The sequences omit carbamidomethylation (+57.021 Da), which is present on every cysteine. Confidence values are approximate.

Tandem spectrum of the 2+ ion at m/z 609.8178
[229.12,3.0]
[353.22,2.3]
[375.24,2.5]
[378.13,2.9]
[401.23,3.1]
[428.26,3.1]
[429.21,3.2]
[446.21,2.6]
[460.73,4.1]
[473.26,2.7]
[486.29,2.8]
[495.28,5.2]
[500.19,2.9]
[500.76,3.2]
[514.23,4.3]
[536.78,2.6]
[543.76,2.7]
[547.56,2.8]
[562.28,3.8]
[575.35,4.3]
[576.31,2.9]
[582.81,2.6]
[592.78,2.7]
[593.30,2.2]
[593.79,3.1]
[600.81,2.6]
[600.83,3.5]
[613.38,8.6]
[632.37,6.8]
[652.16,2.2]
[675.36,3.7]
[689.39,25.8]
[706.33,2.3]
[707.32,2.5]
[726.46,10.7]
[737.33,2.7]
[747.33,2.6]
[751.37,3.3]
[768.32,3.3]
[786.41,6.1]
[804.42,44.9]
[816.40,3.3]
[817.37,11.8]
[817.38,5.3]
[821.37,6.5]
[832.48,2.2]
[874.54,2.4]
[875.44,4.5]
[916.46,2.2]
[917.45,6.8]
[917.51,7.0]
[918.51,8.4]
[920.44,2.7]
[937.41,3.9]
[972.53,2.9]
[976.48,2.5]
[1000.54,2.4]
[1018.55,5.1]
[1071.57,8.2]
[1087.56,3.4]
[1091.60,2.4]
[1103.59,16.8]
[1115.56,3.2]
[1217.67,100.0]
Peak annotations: 375.24 -> y3 +TVR, 575.35 -> y5 +SL, 632.37 -> y6 +G, 689.39 -> y7 +G, 804.42 -> y8 +D, 917.51 -> y9 +I, 1018.55 -> y10 +T, 786.41 -> y8-18, 1000.54 -> y10-18, 1071.57 -> y11-18, 536.78 -> y11-17(2+), 600.81 -> parent-18(2+)
Peptide matches: {"EATIDGGSLTVR": "very high, 99%"}
Calculated monoisotopic mass: 1217.6252 Da; Precursor mass error: -3.4 ppm; Matched intensity: 28%; Cleavages seen: 7 of 11; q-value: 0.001; Measured neutral mass: 1217.621 Da

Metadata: The sample analysed here came from Nicotiana benthamiana. The sample: material: leaf; treatment: TurboID-EYFP-p14 (bait); extract: streptavidin enrichment of biotinylated proteins; dose: 200 µM biotin; time: 40 h post-infiltration plus 6 h biotin; method: timsTOF Pro 2, DDA. Digestion was done with trypsin.